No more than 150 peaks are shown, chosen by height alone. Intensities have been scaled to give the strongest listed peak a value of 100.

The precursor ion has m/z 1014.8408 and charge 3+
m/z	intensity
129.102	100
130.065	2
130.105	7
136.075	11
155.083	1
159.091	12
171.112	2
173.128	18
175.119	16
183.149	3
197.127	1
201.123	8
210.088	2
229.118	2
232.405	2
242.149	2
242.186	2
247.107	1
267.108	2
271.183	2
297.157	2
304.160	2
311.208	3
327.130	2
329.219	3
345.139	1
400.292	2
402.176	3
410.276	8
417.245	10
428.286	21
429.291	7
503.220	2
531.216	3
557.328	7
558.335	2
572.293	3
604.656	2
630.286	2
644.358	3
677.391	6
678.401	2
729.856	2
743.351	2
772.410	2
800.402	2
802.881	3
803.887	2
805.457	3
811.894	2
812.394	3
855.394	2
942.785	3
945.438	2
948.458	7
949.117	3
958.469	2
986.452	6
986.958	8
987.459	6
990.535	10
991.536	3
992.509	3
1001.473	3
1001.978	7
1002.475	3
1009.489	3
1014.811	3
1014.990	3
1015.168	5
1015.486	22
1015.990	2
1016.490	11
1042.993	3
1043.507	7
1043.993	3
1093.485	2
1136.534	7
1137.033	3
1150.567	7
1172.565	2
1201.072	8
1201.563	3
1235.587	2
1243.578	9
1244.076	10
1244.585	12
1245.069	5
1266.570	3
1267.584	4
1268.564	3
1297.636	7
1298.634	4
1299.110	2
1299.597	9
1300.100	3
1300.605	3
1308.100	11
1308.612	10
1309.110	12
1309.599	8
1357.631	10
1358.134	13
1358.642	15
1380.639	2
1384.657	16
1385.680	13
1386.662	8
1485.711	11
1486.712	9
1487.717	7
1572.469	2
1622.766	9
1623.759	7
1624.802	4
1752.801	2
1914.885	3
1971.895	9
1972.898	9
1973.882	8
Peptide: SLKVESGAWIGYEHTSFC[+57.0215]GQQFILER
Probability: 0.99
Chemical formula: C137H204N36O41S
Explained intensity: 56%
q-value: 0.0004
What each peak is:
imm. Y 136.08
imm. W 159.09
internal IG 171.11
a2 173.13
y1 175.12
b2 201.12
internal VE 229.12
internal LK 242.19
internal EH 267.11
y2 304.16
b3-H2O 311.21
b3 329.22
internal ESGA 345.14
a4 400.29
internal SGAW 402.18
b4-H2O 410.28
y3 417.25
b4 428.29
b4 13C 429.29
internal YEHT 531.22
b5 557.33
b5 13C 558.34
b6 644.36
y5 677.39
y12 2+ 743.35
b8 772.41
y13-H2O 2+ 802.88
y6 805.46
y13 2+ 811.89
y13 2+ 13C 812.39
y16 2+ 986.45
y16 2+ 13C 986.96
y16 2+ 13C2 987.46
y8 990.54
y8 13C 991.54
y17 2+ 1042.99
y9 1150.57
y21 2+ 1243.58
y21 2+ 13C 1244.08
y21 2+ 13C2 1244.59
y10 1297.64
y10 13C 1298.63
y22-H2O 2+ 1299.11
y22-NH3 2+ 1299.60
y22-NH3 2+ 13C 1300.10
y22-NH3 2+ 13C2 1300.61
y22 2+ 1308.10
y22 2+ 13C 1308.61
y22 2+ 13C2 1309.11
y23 2+ 1357.63
y23 2+ 13C 1358.13
y23 2+ 13C2 1358.64
y11 1384.66
y12 1485.71
y12 13C 1486.71
y12 13C2 1487.72
y13 1622.77
y13 13C 1623.76
y15 1914.89
y16 1971.90
y16 13C 1972.90

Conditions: The material is from Homo sapiens. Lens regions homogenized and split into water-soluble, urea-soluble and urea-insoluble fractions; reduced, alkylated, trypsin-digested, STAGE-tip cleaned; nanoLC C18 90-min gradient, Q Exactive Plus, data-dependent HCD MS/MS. Experimental condition: material: lens fiber cells; extract: urea-insoluble fraction; lens region: outer nucleus. Protein digestion was performed with trypsin. Precursors were fragmented using HCD.